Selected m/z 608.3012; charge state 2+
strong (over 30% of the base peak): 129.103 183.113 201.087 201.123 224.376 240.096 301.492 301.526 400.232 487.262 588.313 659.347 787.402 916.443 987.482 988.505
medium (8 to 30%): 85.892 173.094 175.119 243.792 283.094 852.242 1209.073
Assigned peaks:
y6	659.35
a2	201.12
int AE	201.09
y7	787.40
y9	987.48
y5	588.31
y4	487.26
y3	400.23
y8	916.44
y1	175.12
int AT	173.09
Candidate: EVAEQATSPQR 99%
Molecular formula: C49H82N16O20 | Monoisotopic mass: 1214.5891 Da | Error: -1.1 ppm | Intensity explained: 57% | Stretches of unproven order: E1-V2, P9-Q10

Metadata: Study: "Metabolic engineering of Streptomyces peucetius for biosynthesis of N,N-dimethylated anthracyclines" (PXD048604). This sample is of Streptomyces peucetius subsp. caesius origin. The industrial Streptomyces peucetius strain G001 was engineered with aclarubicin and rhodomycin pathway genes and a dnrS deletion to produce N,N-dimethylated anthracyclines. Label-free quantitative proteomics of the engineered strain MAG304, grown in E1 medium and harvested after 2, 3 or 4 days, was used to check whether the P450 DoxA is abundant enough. For digestion, trypsin was used. The instrument was Q Exactive HF, and the fragmentation method was HCD.